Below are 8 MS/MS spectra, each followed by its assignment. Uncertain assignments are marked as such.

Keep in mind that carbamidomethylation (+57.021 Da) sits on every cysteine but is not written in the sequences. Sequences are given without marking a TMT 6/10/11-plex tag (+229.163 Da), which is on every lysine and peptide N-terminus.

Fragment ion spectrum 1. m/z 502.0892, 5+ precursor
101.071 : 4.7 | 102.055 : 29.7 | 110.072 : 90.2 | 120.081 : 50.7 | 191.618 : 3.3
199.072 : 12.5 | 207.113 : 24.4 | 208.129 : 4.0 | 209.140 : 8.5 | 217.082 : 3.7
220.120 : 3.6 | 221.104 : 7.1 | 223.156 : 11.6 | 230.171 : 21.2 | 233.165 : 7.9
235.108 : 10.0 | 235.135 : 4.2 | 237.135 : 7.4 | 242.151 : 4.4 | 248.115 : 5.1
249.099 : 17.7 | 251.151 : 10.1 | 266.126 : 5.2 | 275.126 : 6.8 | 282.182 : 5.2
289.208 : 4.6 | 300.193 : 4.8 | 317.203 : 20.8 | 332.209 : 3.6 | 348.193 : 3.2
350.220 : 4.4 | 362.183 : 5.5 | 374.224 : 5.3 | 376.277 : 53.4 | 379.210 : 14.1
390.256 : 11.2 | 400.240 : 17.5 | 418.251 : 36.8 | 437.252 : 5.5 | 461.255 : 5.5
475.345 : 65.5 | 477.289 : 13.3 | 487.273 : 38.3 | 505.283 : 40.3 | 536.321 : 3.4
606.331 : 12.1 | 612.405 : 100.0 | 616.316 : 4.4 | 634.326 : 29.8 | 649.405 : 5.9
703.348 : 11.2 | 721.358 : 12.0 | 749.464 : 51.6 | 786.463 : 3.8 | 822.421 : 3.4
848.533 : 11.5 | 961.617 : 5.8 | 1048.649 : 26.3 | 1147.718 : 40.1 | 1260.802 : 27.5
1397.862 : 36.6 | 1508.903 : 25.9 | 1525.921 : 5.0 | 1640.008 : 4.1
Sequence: STSESFIQHIVSLVHHVK 0.99
Annotated peaks:
y3: 612.405
imm. H: 110.072
y2: 475.345
y1: 376.277
y4: 749.464
imm. F: 120.081
b3: 505.283
y8: 1147.718
b3-H2O: 487.273
b2: 418.251
y10: 1397.862
b4: 634.326
imm. E: 102.055
y9: 1260.802
y7: 1048.649
y11-NH3: 1508.903
int(SF-CO): 207.113
tag ion: 230.171
b1: 317.203
b2-H2O: 400.240
int(IQH): 379.210
a3: 477.289
int(SE-H2O): 199.072
a4: 606.331
b5: 721.358
int(HI-CO): 223.156
y5: 848.533
a2: 390.256
b5-H2O: 703.348
int(HI): 251.151
int(SF): 235.108
int(VH-CO): 209.140
int(VH): 237.135
int(HH): 275.126
y6: 961.617
int(HIVS): 437.252
int(IVS-H2O): 282.182
int(QH): 266.126
y11: 1525.921
int(IVS): 300.193
imm. Q: 101.071
a1: 289.208
b4-H2O: 616.316
y7^3+: 350.220
int(IQ): 242.151
int(SE): 217.082
int(SFI): 348.193

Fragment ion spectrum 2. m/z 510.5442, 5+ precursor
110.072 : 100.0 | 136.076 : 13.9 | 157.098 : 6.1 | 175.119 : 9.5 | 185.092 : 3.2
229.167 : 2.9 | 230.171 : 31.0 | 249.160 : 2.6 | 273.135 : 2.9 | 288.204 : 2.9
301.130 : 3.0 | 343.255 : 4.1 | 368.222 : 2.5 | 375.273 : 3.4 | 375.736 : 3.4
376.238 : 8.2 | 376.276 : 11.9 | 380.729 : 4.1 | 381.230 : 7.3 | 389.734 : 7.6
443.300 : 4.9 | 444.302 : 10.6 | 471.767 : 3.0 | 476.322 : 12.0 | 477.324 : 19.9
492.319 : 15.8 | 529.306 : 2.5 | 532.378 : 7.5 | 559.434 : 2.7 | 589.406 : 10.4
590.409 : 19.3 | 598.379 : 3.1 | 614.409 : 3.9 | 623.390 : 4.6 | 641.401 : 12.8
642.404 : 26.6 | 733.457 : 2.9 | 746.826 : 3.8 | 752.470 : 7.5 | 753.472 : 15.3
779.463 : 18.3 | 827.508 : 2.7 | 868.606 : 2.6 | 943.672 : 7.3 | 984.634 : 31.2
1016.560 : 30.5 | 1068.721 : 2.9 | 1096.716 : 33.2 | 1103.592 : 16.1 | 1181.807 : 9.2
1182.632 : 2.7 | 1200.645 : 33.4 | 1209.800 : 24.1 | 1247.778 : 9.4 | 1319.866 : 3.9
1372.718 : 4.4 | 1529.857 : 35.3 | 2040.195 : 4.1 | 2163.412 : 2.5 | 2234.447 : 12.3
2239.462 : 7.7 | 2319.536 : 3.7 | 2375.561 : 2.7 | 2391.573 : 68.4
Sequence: KQTTLAFKPIKK 0.60
Annotated peaks:
tag ion: 230.171
y1: 376.276
y4: 943.672
a1: 559.434

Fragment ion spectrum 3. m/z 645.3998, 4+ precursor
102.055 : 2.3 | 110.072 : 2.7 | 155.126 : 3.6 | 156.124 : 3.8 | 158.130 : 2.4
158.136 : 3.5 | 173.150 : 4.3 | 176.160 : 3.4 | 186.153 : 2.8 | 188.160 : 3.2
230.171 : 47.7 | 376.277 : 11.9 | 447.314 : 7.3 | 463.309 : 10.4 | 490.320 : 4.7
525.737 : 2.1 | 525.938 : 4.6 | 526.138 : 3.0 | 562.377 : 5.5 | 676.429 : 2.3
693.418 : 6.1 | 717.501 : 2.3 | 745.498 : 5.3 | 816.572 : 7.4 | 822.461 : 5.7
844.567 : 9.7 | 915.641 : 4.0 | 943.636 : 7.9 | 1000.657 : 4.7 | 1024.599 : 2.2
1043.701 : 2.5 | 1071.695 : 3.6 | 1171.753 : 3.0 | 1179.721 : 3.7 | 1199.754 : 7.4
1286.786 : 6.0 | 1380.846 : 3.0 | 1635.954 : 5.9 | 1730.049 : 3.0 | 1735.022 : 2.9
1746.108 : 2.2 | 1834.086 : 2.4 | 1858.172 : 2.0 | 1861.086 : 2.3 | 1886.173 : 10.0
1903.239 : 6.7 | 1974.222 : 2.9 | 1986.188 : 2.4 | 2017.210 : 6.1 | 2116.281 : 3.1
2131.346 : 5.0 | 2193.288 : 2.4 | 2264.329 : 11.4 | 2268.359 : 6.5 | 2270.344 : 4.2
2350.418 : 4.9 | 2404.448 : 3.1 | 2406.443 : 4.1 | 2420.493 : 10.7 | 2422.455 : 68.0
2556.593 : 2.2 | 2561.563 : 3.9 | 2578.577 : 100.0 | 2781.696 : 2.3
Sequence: GTKVVGAQSLKEMVSK 0.99
Annotated peaks:
parent: 2578.577
tag ion: 230.171
y1: 376.277
y2: 463.309
b12: 1886.173
b4: 844.567
b5: 943.636
a4: 816.572
b8: 1199.754
b13: 2017.210
y4: 693.418
b9: 1286.786
y11: 1635.954
y5: 822.461
y3: 562.377
b3: 745.498
b6: 1000.657
a5: 915.641
y6: 1179.721
b7: 1071.695
b14: 2116.281
a8: 1171.753
y12: 1735.022
a7: 1043.701
y13: 1834.086
imm. E: 102.055
a3: 717.501
a12: 1858.172

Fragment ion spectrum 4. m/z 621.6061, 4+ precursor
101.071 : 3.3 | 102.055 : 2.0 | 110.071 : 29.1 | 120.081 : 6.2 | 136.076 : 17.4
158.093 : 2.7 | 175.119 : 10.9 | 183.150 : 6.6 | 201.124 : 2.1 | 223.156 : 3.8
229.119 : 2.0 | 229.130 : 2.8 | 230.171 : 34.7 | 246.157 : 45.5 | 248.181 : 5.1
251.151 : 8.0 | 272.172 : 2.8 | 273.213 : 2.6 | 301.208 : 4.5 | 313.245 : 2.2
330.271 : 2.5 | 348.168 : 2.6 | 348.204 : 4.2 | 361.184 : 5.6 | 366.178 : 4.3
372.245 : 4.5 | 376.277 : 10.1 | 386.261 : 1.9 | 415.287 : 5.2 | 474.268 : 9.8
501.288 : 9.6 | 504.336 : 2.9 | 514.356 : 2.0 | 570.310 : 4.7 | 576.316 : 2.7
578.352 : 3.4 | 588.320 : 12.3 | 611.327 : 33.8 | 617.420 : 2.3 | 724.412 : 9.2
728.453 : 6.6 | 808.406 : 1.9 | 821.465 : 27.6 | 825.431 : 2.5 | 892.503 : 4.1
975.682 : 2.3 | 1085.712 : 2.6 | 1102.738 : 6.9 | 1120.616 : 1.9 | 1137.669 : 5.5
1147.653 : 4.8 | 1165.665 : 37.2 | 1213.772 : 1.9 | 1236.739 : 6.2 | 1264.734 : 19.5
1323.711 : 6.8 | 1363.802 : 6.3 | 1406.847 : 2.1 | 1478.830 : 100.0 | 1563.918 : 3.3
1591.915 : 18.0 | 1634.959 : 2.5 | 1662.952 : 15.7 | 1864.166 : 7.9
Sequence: AAESYGKVVDLAPLHLDAR 0.99
Annotated peaks:
b10: 1478.830
y2: 246.157
b7: 1165.665
tag ion: 230.171
y5: 611.327
imm. H: 110.071
y7: 821.465
b8: 1264.734
b11: 1591.915
imm. Y: 136.076
b12: 1662.952
b4: 588.320
y1: 175.119
y4: 474.268
b3: 501.288
y6: 724.412
int(LH): 251.151
b9: 1363.802
a8: 1236.739
y3: 361.184
a7: 1137.669
int(GK): 415.287
b7-H2O: 1147.653
b4-H2O: 570.310
b1: 301.208
b2: 372.245
int(HLD): 366.178
int(PLH): 348.204
y8: 892.503
int(LH-CO): 223.156
y14^3+: 578.352
a11: 1563.918
y2-NH3: 229.130
int(PLHLD): 576.316
y1-NH3: 158.093
a1: 273.213
a12: 1634.959
int(DL-CO): 201.124
imm. E: 102.055
int(GKV): 514.356
int(DL): 229.119
b6: 808.406
y10: 1120.616

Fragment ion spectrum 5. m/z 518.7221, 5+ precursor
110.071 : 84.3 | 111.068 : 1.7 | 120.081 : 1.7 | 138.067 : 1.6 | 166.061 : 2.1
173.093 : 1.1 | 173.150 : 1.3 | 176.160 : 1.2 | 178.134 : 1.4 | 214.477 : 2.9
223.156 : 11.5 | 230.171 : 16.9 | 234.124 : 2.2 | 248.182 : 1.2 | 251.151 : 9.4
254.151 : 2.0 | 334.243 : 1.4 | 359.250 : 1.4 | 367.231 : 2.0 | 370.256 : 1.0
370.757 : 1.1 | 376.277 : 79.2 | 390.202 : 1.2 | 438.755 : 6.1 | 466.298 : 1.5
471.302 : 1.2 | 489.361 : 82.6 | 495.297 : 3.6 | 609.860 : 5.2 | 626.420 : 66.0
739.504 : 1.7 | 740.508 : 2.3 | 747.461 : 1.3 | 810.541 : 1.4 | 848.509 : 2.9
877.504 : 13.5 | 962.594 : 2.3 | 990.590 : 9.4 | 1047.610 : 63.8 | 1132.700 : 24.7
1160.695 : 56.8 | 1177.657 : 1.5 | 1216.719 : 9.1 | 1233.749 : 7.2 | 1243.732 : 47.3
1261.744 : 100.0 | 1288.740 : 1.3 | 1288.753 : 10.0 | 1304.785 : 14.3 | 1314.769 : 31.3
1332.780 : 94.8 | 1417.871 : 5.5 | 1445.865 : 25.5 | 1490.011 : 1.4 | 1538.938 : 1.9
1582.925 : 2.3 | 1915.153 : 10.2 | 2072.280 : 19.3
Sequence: HVFLTGPPGVGKTTLIHK 0.75 / HVFLTGPPGVGKTTLHIK 0.15
Annotated peaks under the best match:
imm. H: 110.071
y1: 376.277
y3: 626.420
tag ion: 230.171
b1: 367.231
int(PGV): 254.151
imm. F: 120.081
y4: 739.504
b2: 466.298
y1-NH3: 359.250
y6^2+: 471.302
y4^2+: 370.256

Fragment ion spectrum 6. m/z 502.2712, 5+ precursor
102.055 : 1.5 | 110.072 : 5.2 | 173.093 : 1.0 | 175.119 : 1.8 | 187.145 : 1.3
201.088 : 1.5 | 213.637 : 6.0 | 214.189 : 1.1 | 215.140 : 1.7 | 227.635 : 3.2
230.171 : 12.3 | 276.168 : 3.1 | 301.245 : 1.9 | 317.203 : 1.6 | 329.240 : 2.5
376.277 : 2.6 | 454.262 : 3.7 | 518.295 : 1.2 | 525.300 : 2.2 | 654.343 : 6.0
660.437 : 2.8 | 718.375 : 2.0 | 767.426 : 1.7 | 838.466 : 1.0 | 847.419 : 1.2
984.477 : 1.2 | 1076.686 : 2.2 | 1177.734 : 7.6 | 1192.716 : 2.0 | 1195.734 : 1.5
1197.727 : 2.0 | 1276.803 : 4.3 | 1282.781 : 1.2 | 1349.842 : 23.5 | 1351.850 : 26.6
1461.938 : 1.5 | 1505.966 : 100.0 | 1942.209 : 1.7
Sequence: SHAEIAEQAKHEAEIETR 0.90
Annotated peaks:
tag ion: 230.171
b4: 654.343
imm. H: 110.072
b2: 454.262
b2^2+: 227.635
y2: 276.168
b3: 525.300
y6: 718.375
y1: 175.119
b5: 767.426
b1: 317.203
imm. E: 102.055
y7: 847.419
y8: 984.477
y4: 518.295
b6: 838.466

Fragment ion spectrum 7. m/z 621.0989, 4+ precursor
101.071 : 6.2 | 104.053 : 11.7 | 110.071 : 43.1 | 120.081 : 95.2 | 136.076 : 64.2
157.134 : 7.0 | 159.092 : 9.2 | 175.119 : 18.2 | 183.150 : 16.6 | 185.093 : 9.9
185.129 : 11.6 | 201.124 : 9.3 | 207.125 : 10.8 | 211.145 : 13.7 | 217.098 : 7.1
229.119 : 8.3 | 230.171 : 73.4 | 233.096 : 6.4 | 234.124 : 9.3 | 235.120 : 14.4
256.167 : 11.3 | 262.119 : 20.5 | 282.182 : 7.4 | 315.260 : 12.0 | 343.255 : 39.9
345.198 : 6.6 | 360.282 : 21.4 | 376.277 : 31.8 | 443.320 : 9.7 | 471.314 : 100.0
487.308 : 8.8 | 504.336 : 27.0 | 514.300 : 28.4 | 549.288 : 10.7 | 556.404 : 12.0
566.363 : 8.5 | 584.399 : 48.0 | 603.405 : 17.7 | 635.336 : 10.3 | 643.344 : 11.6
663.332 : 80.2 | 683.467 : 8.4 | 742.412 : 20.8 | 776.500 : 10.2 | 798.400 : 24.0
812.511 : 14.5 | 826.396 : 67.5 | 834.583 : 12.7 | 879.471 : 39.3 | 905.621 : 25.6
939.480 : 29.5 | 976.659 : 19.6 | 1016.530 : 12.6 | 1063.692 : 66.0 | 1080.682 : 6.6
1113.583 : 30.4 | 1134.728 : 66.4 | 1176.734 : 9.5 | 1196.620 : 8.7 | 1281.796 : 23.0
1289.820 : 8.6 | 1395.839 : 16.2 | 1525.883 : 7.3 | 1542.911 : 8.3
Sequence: DFGNYLFNFASAATKK 0.99
Annotated peaks:
imm. F: 120.081
b4: 663.332
tag ion: 230.171
b5: 826.396
y7: 1134.728
y6: 1063.692
imm. Y: 136.076
y1: 376.277
b6: 939.480
y4: 905.621
a5: 798.400
y8: 1281.796
int(FN): 262.119
y5: 976.659
y9: 1395.839
y3: 834.583
b3: 549.288
a4: 635.336
int(FN-CO): 234.124
y10: 1542.911
y10-NH3: 1525.883
b1: 345.198

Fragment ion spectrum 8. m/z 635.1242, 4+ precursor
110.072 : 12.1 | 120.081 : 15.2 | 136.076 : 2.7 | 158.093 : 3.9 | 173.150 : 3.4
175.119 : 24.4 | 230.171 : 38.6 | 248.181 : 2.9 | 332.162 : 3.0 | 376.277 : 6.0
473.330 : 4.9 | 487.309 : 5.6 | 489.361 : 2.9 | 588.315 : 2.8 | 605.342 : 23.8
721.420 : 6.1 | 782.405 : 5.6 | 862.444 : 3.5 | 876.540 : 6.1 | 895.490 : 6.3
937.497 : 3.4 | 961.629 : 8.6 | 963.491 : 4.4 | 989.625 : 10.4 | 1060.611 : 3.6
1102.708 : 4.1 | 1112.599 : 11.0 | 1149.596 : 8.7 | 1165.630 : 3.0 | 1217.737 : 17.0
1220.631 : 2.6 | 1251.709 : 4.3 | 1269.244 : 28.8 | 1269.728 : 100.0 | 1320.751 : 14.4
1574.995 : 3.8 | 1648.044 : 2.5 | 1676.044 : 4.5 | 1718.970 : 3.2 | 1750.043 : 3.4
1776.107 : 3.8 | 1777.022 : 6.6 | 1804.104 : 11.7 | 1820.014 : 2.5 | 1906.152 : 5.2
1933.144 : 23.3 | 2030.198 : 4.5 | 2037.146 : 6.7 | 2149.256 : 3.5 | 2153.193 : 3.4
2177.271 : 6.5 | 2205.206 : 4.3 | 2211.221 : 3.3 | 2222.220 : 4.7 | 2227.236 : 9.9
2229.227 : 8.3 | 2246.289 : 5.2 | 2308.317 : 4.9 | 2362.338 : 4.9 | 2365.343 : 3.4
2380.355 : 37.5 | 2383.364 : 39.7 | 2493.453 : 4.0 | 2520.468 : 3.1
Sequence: MKTGLIDKTQEPFSVR 0.99
Annotated peaks:
tag ion: 230.171
parent^2+: 1269.244
y1: 175.119
y5: 605.342
b11: 1933.144
b7: 1217.737
imm. F: 120.081
y9: 1320.751
b10: 1804.104
b5: 989.625
a5: 961.629
b13: 2177.271
b4: 876.540
b14-H2O: 2246.289
b9: 1676.044
b12: 2030.198
y8: 963.491
b6: 1102.708
y1-NH3: 158.093
b8: 1574.995
a10: 1776.107
y7: 862.444
y13: 1718.970
int(PFS): 332.162
y5-NH3: 588.315
a9: 1648.044
y14: 1820.014

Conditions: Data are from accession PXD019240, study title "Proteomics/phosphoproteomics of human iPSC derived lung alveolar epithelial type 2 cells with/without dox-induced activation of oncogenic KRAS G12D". This one is from Homo sapiens. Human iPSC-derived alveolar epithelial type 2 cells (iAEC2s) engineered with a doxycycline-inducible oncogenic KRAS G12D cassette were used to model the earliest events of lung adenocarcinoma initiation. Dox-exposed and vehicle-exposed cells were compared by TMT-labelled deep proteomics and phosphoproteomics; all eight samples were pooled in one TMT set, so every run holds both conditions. Enzyme used for proteolysis: trypsin. The mass spectrometer was Q Exactive HF-X. The software merged each recognised isotope cluster into one peak at charge 1.